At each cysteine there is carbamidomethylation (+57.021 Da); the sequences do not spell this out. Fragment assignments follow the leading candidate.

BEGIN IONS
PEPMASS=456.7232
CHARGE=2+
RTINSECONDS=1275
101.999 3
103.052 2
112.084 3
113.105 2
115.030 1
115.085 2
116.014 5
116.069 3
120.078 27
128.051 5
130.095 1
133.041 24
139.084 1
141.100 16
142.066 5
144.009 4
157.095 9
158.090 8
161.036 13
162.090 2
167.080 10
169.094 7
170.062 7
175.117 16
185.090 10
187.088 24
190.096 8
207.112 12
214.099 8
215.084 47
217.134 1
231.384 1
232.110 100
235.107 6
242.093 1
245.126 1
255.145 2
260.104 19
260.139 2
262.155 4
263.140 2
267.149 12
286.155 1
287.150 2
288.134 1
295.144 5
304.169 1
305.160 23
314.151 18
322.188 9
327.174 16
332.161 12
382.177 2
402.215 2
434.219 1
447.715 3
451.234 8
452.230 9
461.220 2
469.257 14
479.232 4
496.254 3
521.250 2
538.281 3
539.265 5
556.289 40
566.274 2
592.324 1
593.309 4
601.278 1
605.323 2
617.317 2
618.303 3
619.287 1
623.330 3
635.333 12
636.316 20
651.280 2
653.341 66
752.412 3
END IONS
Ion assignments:
- a2, 232.11
- y5, 653.34
- y4, 556.29
- a1, 133.04
- y2-NH3, 305.16
- y5-NH3, 636.32
- b2, 260.10
- internal-PSF-H2O, 314.15
- y5 2+, 327.17
- y1, 175.12
- y3, 469.26
- internal-SF-CO, 207.11
- internal-FF-CO, 267.15
- y5-H2O, 635.33
- internal-PSF, 332.16
- internal-PS, 185.09
- y3-NH3, 452.23
- y2, 322.19
- y1-NH3, 158.09
- internal-SF, 235.11
- internal-FF, 295.14
- y4-NH3, 539.27
- internal-PSFF, 479.23
- y6, 752.41
- y4-H2O, 538.28
- prec-H2O 2+, 447.72
- internal-SFF, 382.18
- b2-H2O, 242.09
Sequence: CVPSFFR 0.99
Mods: only the fixed ones
Calculated monoisotopic mass: 911.4324 Da
Explained intensity: 64%
Backbone bonds with an ion: 6 of 6
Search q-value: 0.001
Order not shown by the fragments: none

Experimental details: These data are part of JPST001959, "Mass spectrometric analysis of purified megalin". organism=Rattus rattus. Sample details: extract: purified megalin with co-purified proteins. The protease used was trypsin. Measured on TripleTOF 5600.